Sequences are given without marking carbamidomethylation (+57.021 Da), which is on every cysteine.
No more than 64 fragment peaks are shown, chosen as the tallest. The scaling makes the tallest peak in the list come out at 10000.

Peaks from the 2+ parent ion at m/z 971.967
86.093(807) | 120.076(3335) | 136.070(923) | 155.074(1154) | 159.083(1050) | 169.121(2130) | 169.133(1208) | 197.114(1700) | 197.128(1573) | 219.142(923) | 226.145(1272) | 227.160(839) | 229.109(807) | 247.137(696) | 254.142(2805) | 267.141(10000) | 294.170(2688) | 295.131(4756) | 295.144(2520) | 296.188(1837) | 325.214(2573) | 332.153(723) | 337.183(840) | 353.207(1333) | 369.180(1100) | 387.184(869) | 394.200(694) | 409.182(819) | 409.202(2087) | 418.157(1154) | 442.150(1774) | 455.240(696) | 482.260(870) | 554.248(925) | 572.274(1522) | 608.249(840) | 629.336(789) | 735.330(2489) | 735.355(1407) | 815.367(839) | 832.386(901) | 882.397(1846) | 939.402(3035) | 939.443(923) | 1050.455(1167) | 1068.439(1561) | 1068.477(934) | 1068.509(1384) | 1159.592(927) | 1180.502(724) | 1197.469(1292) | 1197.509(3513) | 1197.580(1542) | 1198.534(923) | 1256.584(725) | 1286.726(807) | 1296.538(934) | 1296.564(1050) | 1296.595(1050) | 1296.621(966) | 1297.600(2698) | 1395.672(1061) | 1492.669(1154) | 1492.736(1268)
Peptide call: FFVGPVVEEGFYYDFK, probability 99%
Matched intensity: 21% | Cleavages seen: 10 of 15 | Neutral mass: 1941.919 Da | Stretches of unproven order: V3-P5, D14-K16
What each peak is: 295.144: b2; 409.202: y3; 572.274: y4; 629.336: b6-H2O; 735.330: y5; 882.397: y6; 939.443: y7; 1050.455: y8-H2O; 1068.477: y8; 1180.502: y9-NH3; 1197.509: y9; 1296.564: y10; 1395.672: y11

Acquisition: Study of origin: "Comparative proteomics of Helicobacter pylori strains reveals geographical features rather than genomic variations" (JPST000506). Bacterial cell lysates digested with trypsin, with phosphopeptide analysis; LC-MS/MS on Q Exactive and TripleTOF 5600 instruments. Experimental condition: organism: Helicobacter pylori. The peptides result from digestion with trypsin.